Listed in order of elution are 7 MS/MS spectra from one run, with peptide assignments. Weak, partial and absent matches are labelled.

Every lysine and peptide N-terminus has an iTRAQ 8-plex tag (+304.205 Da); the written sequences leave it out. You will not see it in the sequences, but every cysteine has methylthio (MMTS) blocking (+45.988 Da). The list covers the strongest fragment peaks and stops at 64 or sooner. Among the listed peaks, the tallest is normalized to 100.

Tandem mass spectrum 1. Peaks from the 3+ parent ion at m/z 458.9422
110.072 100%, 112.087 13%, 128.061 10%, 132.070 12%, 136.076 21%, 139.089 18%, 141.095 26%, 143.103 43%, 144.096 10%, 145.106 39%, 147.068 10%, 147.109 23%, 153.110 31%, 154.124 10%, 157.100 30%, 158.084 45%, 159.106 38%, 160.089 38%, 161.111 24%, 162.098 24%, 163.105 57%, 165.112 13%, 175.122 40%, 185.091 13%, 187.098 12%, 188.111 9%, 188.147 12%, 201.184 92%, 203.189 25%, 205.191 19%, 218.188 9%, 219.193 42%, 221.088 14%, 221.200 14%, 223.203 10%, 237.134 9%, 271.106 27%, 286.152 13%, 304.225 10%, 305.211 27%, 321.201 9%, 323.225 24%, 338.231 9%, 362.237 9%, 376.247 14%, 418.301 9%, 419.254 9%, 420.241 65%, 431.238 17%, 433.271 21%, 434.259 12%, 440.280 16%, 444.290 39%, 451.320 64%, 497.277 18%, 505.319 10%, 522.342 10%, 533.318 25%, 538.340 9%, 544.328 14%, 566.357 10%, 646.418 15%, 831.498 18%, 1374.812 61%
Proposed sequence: QRIEQLQR (0.45) / RLEQLGAQR (0.15)
Ion assignments for the first candidate:
110.072 100% <?>, 112.087 13% <immonium R-NH3>, 128.061 10% <?>, 132.070 12% <?>, 136.076 21% <?>, 139.089 18% <?>, 141.095 26% <?>, 143.103 43% <?>, 144.096 10% <?>, 145.106 39% <?>, 147.068 10% <?>, 147.109 23% <?>, 153.110 31% <?>, 154.124 10% <?>, 157.100 30% <?>, 158.084 45% <?>, 159.106 38% <?>, 160.089 38% <?>, 161.111 24% <?>, 162.098 24% <?>, 163.105 57% <?>, 165.112 13% <?>, 175.122 40% <y1+>, 185.091 13% <?>, 187.098 12% <?>, 188.111 9% <?>, 188.147 12% <?>, 201.184 92% <?>, 203.189 25% <?>, 205.191 19% <?>, 218.188 9% <?>, 219.193 42% <?>, 221.088 14% <?>, 221.200 14% <?>, 223.203 10% <?>, 237.134 9% <?>, 271.106 27% <?>, 286.152 13% <y2-NH3+>, 304.225 10% <?>, 305.211 27% <intact tag>, 321.201 9% <?>, 323.225 24% <?>, 338.231 9% <?>, 362.237 9% <?>, 376.247 14% <?>, 418.301 9% <?>, 419.254 9% <?>, 420.241 65% <?>, 431.238 17% <?>, 433.271 21% <b1+>, 434.259 12% <?>, 440.280 16% <?>, 444.290 39% <?>, 451.320 64% <?>, 497.277 18% <?>, 505.319 10% <?>, 522.342 10% <?>, 533.318 25% <?>, 538.340 9% <?>, 544.328 14% <y4+>, 566.357 10% <?>, 646.418 15% <?>, 831.498 18% <b4+>, 1374.812 61% <parent+>

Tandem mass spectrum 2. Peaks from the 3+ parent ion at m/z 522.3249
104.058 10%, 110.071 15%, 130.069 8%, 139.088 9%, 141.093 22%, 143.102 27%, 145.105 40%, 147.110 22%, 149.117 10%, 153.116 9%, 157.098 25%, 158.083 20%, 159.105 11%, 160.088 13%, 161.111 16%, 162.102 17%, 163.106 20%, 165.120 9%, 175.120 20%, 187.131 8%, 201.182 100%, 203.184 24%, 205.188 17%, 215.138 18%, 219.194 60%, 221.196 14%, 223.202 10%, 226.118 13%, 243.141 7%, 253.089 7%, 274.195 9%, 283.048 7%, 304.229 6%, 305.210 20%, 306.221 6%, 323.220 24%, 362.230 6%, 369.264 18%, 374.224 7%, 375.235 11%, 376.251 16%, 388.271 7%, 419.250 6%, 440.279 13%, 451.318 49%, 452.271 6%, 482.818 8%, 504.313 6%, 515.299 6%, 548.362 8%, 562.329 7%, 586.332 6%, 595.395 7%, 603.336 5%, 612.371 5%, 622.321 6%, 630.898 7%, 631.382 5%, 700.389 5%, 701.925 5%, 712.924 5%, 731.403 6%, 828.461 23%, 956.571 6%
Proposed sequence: KPQLDVTR (0.90)
Ion assignments:
104.058 10% <?>, 110.071 15% <?>, 130.069 8% <?>, 139.088 9% <?>, 141.093 22% <?>, 143.102 27% <?>, 145.105 40% <?>, 147.110 22% <?>, 149.117 10% <?>, 153.116 9% <?>, 157.098 25% <?>, 158.083 20% <?>, 159.105 11% <?>, 160.088 13% <?>, 161.111 16% <?>, 162.102 17% <?>, 163.106 20% <?>, 165.120 9% <?>, 175.120 20% <y1+>, 187.131 8% <?>, 201.182 100% <?>, 203.184 24% <?>, 205.188 17% <?>, 215.138 18% <?>, 219.194 60% <?>, 221.196 14% <?>, 223.202 10% <?>, 226.118 13% <?>, 243.141 7% <?>, 253.089 7% <?>, 274.195 9% <?>, 283.048 7% <?>, 304.229 6% <?>, 305.210 20% <?>, 306.221 6% <?>, 323.220 24% <?>, 362.230 6% <?>, 369.264 18% <b1++>, 374.224 7% <?>, 375.235 11% <y3+>, 376.251 16% <?>, 388.271 7% <?>, 419.250 6% <?>, 440.279 13% <?>, 451.318 49% <?>, 452.271 6% <?>, 482.818 8% <?>, 504.313 6% <?>, 515.299 6% <?>, 548.362 8% <?>, 562.329 7% <?>, 586.332 6% <?>, 595.395 7% <?>, 603.336 5% <y5+>, 612.371 5% <?>, 622.321 6% <?>, 630.898 7% <?>, 631.382 5% <?>, 700.389 5% <?>, 701.925 5% <?>, 712.924 5% <?>, 731.403 6% <y6+>, 828.461 23% <y7+>, 956.571 6% <?>

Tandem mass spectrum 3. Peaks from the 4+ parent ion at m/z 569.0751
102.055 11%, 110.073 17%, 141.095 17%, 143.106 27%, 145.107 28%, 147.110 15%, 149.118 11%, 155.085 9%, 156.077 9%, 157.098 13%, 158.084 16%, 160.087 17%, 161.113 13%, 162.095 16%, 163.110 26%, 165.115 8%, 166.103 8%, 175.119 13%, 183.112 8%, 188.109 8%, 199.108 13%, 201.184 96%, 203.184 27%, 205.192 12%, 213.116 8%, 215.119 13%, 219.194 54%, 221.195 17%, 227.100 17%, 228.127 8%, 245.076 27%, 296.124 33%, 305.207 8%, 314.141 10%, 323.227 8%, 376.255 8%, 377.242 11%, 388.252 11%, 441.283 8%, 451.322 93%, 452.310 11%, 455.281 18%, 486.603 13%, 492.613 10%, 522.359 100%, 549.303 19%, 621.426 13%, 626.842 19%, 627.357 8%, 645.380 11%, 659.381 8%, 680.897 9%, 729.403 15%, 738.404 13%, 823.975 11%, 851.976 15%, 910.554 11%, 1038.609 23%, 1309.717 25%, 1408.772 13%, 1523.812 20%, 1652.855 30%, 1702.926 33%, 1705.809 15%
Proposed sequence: KGDEVDGVDEVAK (0.99)
Ion assignments:
102.055 11% <immonium E>, 110.073 17% <?>, 141.095 17% <?>, 143.106 27% <?>, 145.107 28% <?>, 147.110 15% <?>, 149.118 11% <?>, 155.085 9% <?>, 156.077 9% <?>, 157.098 13% <?>, 158.084 16% <?>, 160.087 17% <?>, 161.113 13% <?>, 162.095 16% <?>, 163.110 26% <?>, 165.115 8% <?>, 166.103 8% <?>, 175.119 13% <?>, 183.112 8% <?>, 188.109 8% <?>, 199.108 13% <?>, 201.184 96% <?>, 203.184 27% <?>, 205.192 12% <?>, 213.116 8% <?>, 215.119 13% <?>, 219.194 54% <?>, 221.195 17% <?>, 227.100 17% <?>, 228.127 8% <?>, 245.076 27% <?>, 296.124 33% <?>, 305.207 8% <?>, 314.141 10% <?>, 323.227 8% <?>, 376.255 8% <?>, 377.242 11% <?>, 388.252 11% <?>, 441.283 8% <?>, 451.322 93% <y1+>, 452.310 11% <?>, 455.281 18% <b3++>, 486.603 13% <?>, 492.613 10% <?>, 522.359 100% <y2+>, 549.303 19% <?>, 621.426 13% <y3+>, 626.842 19% <b6++>, 627.357 8% <?>, 645.380 11% <?>, 659.381 8% <?>, 680.897 9% <?>, 729.403 15% <?>, 738.404 13% <?>, 823.975 11% <?>, 851.976 15% <?>, 910.554 11% <?>, 1038.609 23% <b4+>, 1309.717 25% <b7+>, 1408.772 13% <b8+>, 1523.812 20% <b9+>, 1652.855 30% <b10+>, 1702.926 33% <?>, 1705.809 15% <?>

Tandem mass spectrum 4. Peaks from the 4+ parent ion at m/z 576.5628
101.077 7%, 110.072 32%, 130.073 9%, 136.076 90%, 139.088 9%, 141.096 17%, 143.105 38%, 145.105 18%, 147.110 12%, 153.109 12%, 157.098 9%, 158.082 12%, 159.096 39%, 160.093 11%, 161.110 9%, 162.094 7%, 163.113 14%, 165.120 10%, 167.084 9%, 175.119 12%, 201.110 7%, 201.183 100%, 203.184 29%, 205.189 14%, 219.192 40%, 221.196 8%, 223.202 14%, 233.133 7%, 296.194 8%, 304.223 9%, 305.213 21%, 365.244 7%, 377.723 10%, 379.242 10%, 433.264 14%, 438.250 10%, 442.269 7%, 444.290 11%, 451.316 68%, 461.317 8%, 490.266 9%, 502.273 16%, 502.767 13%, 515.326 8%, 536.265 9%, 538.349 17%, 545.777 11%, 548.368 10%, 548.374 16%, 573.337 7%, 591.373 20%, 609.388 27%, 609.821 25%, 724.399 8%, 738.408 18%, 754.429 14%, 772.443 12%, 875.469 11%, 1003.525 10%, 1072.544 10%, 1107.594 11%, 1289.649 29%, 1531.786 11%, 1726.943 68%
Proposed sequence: QGTFHSQQALEYGTK (0.98)
Ion assignments:
101.077 7% <?>, 110.072 32% <immonium H>, 130.073 9% <?>, 136.076 90% <immonium Y>, 139.088 9% <?>, 141.096 17% <?>, 143.105 38% <?>, 145.105 18% <?>, 147.110 12% <?>, 153.109 12% <?>, 157.098 9% <?>, 158.082 12% <?>, 159.096 39% <?>, 160.093 11% <?>, 161.110 9% <?>, 162.094 7% <?>, 163.113 14% <?>, 165.120 10% <?>, 167.084 9% <?>, 175.119 12% <?>, 201.110 7% <?>, 201.183 100% <?>, 203.184 29% <?>, 205.189 14% <?>, 219.192 40% <?>, 221.196 8% <?>, 223.202 14% <?>, 233.133 7% <?>, 296.194 8% <y3-H2O++>, 304.223 9% <?>, 305.213 21% <intact tag>, 365.244 7% <?>, 377.723 10% <y4-H2O++>, 379.242 10% <?>, 433.264 14% <b1+>, 438.250 10% <?>, 442.269 7% <?>, 444.290 11% <?>, 451.316 68% <y1+>, 461.317 8% <?>, 490.266 9% <?>, 502.273 16% <?>, 502.767 13% <?>, 515.326 8% <?>, 536.265 9% <?>, 538.349 17% <?>, 545.777 11% <b7++>, 548.368 10% <?>, 548.374 16% <?>, 573.337 7% <b3-H2O+>, 591.373 20% <y3-H2O+>, 609.388 27% <y3+>, 609.821 25% <b8++>, 724.399 8% <?>, 738.408 18% <b4+>, 754.429 14% <y4-H2O+>, 772.443 12% <y4+>, 875.469 11% <b5+>, 1003.525 10% <?>, 1072.544 10% <b7-H2O+>, 1107.594 11% <?>, 1289.649 29% <b9+>, 1531.786 11% <b11+>, 1726.943 68% <?>

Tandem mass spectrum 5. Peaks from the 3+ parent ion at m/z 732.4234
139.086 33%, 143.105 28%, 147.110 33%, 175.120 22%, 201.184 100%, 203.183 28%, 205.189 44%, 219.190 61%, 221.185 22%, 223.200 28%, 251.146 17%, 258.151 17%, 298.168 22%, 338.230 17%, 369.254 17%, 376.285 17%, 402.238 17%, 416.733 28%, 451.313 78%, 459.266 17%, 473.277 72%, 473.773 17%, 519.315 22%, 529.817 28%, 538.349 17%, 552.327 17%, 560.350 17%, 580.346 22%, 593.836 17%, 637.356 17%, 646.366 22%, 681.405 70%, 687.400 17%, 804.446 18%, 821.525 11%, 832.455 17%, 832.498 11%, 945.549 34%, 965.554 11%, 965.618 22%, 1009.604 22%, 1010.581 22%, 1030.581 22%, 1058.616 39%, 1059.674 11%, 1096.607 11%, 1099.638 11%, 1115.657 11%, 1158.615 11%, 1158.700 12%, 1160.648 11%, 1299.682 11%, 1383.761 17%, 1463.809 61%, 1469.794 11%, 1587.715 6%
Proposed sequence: RNQELLQSQLTEK (0.99)
Ion assignments:
139.086 33% <?>, 143.105 28% <?>, 147.110 33% <?>, 175.120 22% <?>, 201.184 100% <?>, 203.183 28% <?>, 205.189 44% <?>, 219.190 61% <?>, 221.185 22% <?>, 223.200 28% <?>, 251.146 17% <?>, 258.151 17% <?>, 298.168 22% <?>, 338.230 17% <?>, 369.254 17% <?>, 376.285 17% <?>, 402.238 17% <?>, 416.733 28% <b4++>, 451.313 78% <y1+>, 459.266 17% <?>, 473.277 72% <b5++>, 473.773 17% <?>, 519.315 22% <?>, 529.817 28% <b6++>, 538.349 17% <?>, 552.327 17% <?>, 560.350 17% <?>, 580.346 22% <?>, 593.836 17% <b7++>, 637.356 17% <b8++>, 646.366 22% <?>, 681.405 70% <y3+>, 687.400 17% <?>, 804.446 18% <?>, 821.525 11% <?>, 832.455 17% <b4+>, 832.498 11% <?>, 945.549 34% <b5+>, 965.554 11% <?>, 965.618 22% <?>, 1009.604 22% <?>, 1010.581 22% <?>, 1030.581 22% <?>, 1058.616 39% <b6+>, 1059.674 11% <?>, 1096.607 11% <?>, 1099.638 11% <?>, 1115.657 11% <?>, 1158.615 11% <?>, 1158.700 12% <?>, 1160.648 11% <?>, 1299.682 11% <?>, 1383.761 17% <b9-H2O+>, 1463.809 61% <?>, 1469.794 11% <?>, 1587.715 6% <?>

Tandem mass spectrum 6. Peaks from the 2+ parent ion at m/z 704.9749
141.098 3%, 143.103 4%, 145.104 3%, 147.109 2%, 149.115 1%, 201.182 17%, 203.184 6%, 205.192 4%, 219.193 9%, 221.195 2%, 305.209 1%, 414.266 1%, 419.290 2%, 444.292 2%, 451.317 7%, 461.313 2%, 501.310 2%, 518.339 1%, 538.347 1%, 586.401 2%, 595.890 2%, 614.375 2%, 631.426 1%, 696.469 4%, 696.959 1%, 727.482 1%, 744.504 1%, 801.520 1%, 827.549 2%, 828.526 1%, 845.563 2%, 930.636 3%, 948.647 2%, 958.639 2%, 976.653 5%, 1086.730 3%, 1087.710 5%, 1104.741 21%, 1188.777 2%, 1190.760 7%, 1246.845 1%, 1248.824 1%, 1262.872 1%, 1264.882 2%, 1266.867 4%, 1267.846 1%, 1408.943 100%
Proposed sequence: RGILTLK (0.90)
Ion assignments:
141.098 3% <?>, 143.103 4% <?>, 145.104 3% <?>, 147.109 2% <?>, 149.115 1% <?>, 201.182 17% <?>, 203.184 6% <?>, 205.192 4% <?>, 219.193 9% <?>, 221.195 2% <?>, 305.209 1% <?>, 414.266 1% <b5-H2O++>, 419.290 2% <?>, 444.292 2% <?>, 451.317 7% <y1+>, 461.313 2% <b1+>, 501.310 2% <b2-NH3+>, 518.339 1% <b2+>, 538.347 1% <?>, 586.401 2% <?>, 595.890 2% <?>, 614.375 2% <?>, 631.426 1% <b3+>, 696.469 4% <parent-NH3++>, 696.959 1% <?>, 727.482 1% <b4-NH3+>, 744.504 1% <b4+>, 801.520 1% <?>, 827.549 2% <b5-H2O+>, 828.526 1% <b5-NH3+>, 845.563 2% <b5+>, 930.636 3% <y6-H2O+>, 948.647 2% <y6+>, 958.639 2% <b6+>, 976.653 5% <?>, 1086.730 3% <?>, 1087.710 5% <?>, 1104.741 21% <?>, 1188.777 2% <?>, 1190.760 7% <?>, 1246.845 1% <?>, 1248.824 1% <?>, 1262.872 1% <?>, 1264.882 2% <?>, 1266.867 4% <?>, 1267.846 1% <?>, 1408.943 100% <?>

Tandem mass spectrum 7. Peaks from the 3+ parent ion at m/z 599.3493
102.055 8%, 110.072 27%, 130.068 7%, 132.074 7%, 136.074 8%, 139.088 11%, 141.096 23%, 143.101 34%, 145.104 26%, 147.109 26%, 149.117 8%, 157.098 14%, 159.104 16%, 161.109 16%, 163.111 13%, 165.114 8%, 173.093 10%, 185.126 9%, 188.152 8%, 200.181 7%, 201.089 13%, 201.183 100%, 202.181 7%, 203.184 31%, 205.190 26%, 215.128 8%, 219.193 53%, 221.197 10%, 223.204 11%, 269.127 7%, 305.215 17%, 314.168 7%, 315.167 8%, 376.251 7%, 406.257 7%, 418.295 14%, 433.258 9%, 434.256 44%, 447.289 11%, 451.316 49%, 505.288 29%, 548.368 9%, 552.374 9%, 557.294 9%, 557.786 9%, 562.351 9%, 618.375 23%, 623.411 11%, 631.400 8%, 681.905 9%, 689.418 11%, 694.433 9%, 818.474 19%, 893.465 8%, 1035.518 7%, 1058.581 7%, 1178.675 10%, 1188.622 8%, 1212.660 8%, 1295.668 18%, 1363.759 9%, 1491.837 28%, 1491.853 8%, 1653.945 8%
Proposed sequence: EAIAELEREK (0.99)
Ion assignments:
102.055 8% <immonium E>, 110.072 27% <?>, 130.068 7% <?>, 132.074 7% <?>, 136.074 8% <?>, 139.088 11% <?>, 141.096 23% <?>, 143.101 34% <?>, 145.104 26% <?>, 147.109 26% <?>, 149.117 8% <?>, 157.098 14% <?>, 159.104 16% <?>, 161.109 16% <?>, 163.111 13% <?>, 165.114 8% <?>, 173.093 10% <?>, 185.126 9% <?>, 188.152 8% <?>, 200.181 7% <?>, 201.089 13% <?>, 201.183 100% <?>, 202.181 7% <?>, 203.184 31% <?>, 205.190 26% <?>, 215.128 8% <?>, 219.193 53% <?>, 221.197 10% <?>, 223.204 11% <?>, 269.127 7% <?>, 305.215 17% <intact tag>, 314.168 7% <?>, 315.167 8% <?>, 376.251 7% <?>, 406.257 7% <a1+>, 418.295 14% <?>, 433.258 9% <y4++>, 434.256 44% <b1+>, 447.289 11% <?>, 451.316 49% <y1+>, 505.288 29% <b2+>, 548.368 9% <?>, 552.374 9% <?>, 557.294 9% <?>, 557.786 9% <?>, 562.351 9% <y2-H2O+>, 618.375 23% <b3+>, 623.411 11% <?>, 631.400 8% <?>, 681.905 9% <y9++>, 689.418 11% <b4+>, 694.433 9% <?>, 818.474 19% <?>, 893.465 8% <?>, 1035.518 7% <?>, 1058.581 7% <?>, 1178.675 10% <y7+>, 1188.622 8% <?>, 1212.660 8% <?>, 1295.668 18% <?>, 1363.759 9% <?>, 1491.837 28% <?>, 1491.853 8% <?>, 1653.945 8% <?>

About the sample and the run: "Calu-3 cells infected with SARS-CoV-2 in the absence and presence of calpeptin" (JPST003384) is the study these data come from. Biological source: Homo sapiens. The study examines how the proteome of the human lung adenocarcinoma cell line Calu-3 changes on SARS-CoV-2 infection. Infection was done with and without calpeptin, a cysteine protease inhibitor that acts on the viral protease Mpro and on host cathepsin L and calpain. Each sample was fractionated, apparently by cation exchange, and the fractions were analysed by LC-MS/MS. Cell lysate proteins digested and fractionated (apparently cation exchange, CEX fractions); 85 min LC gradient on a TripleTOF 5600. Experimental condition: strain: Calu-3; material: cells. Digested with trypsin. Data were collected on TripleTOF 5600.